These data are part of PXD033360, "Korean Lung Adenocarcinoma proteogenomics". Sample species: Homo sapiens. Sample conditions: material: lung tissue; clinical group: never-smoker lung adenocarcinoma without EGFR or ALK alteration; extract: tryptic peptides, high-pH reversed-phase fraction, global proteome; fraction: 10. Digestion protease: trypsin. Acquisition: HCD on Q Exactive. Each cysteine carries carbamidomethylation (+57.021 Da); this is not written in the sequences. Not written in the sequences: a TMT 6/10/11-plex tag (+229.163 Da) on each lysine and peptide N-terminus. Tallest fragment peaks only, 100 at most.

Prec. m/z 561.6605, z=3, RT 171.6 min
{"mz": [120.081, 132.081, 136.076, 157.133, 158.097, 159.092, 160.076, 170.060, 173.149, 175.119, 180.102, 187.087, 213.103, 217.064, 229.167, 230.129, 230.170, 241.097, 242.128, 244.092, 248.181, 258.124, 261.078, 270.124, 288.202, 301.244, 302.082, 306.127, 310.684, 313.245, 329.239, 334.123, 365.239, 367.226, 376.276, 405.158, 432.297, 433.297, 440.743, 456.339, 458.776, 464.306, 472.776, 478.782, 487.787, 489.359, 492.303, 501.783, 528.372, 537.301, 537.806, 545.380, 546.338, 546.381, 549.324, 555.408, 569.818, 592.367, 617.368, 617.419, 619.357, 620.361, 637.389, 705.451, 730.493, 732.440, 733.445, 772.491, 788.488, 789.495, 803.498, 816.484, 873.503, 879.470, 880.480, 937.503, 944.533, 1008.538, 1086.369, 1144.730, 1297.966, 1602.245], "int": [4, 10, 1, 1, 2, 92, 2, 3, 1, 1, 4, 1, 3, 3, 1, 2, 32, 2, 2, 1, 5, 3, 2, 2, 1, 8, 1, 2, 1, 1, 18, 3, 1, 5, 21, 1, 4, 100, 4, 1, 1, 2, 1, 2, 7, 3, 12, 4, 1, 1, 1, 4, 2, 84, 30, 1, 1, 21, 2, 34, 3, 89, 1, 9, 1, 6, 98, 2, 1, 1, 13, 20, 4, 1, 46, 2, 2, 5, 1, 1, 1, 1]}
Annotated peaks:
- 136.076: imm Y
- 159.092: imm W
- 230.129: int WA-28
- 230.170: tag ion
- 258.124: int WA
- 301.244: a1
- 306.127: int M(ox)W-28
- 329.239: b1
- 334.123: int M(ox)W
- 376.276: y1
- 405.158: int M(ox)WA
- 433.297: y2
- 464.306: a2
- 492.303: b2
- 528.372: y3-18
- 546.381: y3
- 549.324: b3
- 592.367: a4
- 617.419: y4
- 620.361: b4
- 705.451: a5
- 733.445: b5
- 803.498: y5
- 816.484: b6-64
- 880.480: b6
Possible sequences:
1. VYGALM(ox)WALGK: near certain, 99%
Precursor mass error: -2.1 ppm | Bonds covered: 10 of 10 | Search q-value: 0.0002 | Taxon: Homo sapiens | Order not shown by the fragments: none